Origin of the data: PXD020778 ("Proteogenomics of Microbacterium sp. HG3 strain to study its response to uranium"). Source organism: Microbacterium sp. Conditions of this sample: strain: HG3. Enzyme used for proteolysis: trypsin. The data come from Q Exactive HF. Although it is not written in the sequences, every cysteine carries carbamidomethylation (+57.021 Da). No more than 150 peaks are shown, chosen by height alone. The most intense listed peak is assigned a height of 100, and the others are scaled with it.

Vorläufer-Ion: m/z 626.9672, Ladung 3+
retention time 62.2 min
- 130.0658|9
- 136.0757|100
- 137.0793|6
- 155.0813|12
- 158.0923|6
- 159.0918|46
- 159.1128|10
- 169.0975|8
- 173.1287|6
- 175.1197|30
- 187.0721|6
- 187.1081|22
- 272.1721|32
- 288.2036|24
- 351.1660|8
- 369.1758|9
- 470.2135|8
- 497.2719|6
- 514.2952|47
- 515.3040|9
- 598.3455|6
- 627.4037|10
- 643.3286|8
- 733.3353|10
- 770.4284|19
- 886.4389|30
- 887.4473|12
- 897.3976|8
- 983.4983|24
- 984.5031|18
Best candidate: KCFPAEYPGWEPELR (near certain)
Modifications: only the fixed ones
Molecular formula: C87H123N21O24S
Calculated monoisotopic mass: 1877.8771 Da
Explained intensity: 69%
Protein match: Probable malate:quinone oxidoreductase (mqo, A0A4Y4B1B1)
Position in protein: 444-458
Order not fixed by the main ion series: K1-E6, G9-E11, P12-E13
Peak identities: immonium Y = 136.0757 | immonium Y iso1 = 137.0793 | int(PG) = 155.0813 | y1-NH3 = 158.0923 | immonium W = 159.0918 | int(PA) = 169.0975 | y1 = 175.1197 | y2 = 288.2036 | y4-NH3 = 497.2719 | y4 = 514.2952 | b6 = 733.3353 | y7 = 886.4389 | y7 iso1 = 887.4473 | y8 = 983.4983 | y8 iso1 = 984.5031